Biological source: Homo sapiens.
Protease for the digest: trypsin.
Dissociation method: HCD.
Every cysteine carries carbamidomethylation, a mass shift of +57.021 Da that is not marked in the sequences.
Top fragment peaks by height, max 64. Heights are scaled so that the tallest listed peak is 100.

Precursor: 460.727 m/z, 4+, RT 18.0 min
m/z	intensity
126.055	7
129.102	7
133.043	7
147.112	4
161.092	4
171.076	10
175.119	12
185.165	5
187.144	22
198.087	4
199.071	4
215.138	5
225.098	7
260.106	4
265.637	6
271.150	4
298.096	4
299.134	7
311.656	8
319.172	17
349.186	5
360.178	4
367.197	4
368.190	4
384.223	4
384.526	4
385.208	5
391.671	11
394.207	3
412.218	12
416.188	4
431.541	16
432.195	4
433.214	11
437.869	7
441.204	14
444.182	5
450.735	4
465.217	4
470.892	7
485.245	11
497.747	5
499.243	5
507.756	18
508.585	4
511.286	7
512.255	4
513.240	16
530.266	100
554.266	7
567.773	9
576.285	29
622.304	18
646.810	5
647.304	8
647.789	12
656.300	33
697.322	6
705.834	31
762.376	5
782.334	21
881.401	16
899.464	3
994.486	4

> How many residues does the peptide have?
It contains 16 residues.

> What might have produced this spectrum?
QSTIVCHNRVDPNGSR - firm, 99%

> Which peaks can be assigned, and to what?
133.043 Imm-C(cam) | 175.119 y1 | 187.144 internal-TI-CO | 198.087 b2-H2O | 199.071 b2-NH3 | 215.138 internal-TI | 260.106 internal-VC | 265.637 y5²⁺ | 271.150 internal-NR | 298.096 internal-CH | 299.134 b3-H2O | 319.172 y3 | 384.526 y10³⁺ | 412.218 b4-H2O | 416.188 y4-NH3 | 433.214 y4 | 437.869 y11³⁺ | 450.735 y8²⁺ | 470.892 y12³⁺ | 485.245 internal-NRVD | 499.243 y9-NH3²⁺ | 507.756 y9²⁺ | 508.585 y13³⁺ | 511.286 b5-H2O | 512.255 y5-H2O | 513.240 y5-NH3 | 530.266 y5 | 567.773 y10-NH3²⁺ | 576.285 y10²⁺ | 646.810 b11-H2O²⁺ | 647.304 b11-NH3²⁺ | 647.789 y11-NH3²⁺ | 656.300 y11²⁺ | 697.322 y12-NH3²⁺ | 705.834 y12²⁺ | 762.376 y13²⁺

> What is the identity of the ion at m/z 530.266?
That's y5 at m/z 530.266, in other words the last 5 residues (PNGSR), charge 1+.